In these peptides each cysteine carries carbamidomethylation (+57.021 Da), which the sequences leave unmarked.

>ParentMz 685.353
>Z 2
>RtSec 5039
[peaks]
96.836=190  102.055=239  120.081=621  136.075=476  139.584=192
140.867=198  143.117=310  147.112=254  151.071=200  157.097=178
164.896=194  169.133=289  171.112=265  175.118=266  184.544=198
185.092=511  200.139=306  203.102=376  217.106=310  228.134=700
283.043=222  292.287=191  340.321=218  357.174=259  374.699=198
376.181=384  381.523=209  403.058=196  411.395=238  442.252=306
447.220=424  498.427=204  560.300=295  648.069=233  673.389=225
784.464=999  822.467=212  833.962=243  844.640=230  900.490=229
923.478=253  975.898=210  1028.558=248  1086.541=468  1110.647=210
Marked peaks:
- 136.075: immonium Y
- 147.112: y1
- 157.097: a2
- 185.092: b2
- 376.181: y4
- 447.220: b4
- 560.300: y6
- 673.389: y7
- 923.478: b8
- 1086.541: y10
Possible identities:
1) SPVYSYIIAGGDK (prob. 99%)
Modifications: none; Elemental formula: C63H96N14O20; Monoisotopic mass: 1368.6925 Da; Bond coverage: 8 of 12; Measured neutral mass: 1368.691 Da; Order not shown by the fragments: S1-P2, S5-Y6, G10-D12

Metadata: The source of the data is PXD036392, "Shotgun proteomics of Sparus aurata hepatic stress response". Origin (species): Sparus aurata. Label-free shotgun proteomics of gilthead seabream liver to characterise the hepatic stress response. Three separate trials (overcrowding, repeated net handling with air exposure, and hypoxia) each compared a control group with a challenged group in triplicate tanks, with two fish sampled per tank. Experimental condition: material: liver; trial: overcrowding; time: 54 days. Proteolytic enzyme: trypsin. Instrument of acquisition: Q Exactive.